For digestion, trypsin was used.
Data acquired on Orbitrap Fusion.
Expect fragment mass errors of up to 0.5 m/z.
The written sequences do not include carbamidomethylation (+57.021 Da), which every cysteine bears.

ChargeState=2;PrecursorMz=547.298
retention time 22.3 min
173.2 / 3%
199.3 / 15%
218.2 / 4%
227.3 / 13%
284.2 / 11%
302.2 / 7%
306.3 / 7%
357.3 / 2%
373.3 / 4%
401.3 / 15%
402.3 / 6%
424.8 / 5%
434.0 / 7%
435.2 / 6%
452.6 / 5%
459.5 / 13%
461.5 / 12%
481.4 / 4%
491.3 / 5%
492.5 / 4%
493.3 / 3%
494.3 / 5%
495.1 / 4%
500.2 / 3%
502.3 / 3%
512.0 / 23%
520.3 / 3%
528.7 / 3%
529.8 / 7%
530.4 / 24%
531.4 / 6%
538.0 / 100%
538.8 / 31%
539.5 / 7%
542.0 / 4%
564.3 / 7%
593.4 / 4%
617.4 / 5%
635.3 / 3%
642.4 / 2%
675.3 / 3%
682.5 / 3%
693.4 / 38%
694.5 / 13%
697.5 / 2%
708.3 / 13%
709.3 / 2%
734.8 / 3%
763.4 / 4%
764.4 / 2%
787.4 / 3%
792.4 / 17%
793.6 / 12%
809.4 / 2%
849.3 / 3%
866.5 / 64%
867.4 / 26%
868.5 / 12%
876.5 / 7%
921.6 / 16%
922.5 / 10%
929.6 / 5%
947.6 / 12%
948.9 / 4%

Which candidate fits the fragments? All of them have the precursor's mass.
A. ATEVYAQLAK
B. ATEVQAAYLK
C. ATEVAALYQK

The answer is A.

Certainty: confident
Peak assignments:
173.2 b2
218.2 y2
284.2 b3-H2O
302.2 b3
373.3 a4
401.3 b4
402.3 b4 iso1
459.5 y4
461.5 y8^2
512.0 y9^2
530.4 y5
531.4 y5 iso1
538.0 parent-H2O^2
564.3 b5
617.4 b6-H2O
635.3 b6
693.4 y6
694.5 y6 iso1
763.4 b7
792.4 y7
876.5 b8
921.6 y8
922.5 y8 iso1
947.6 b9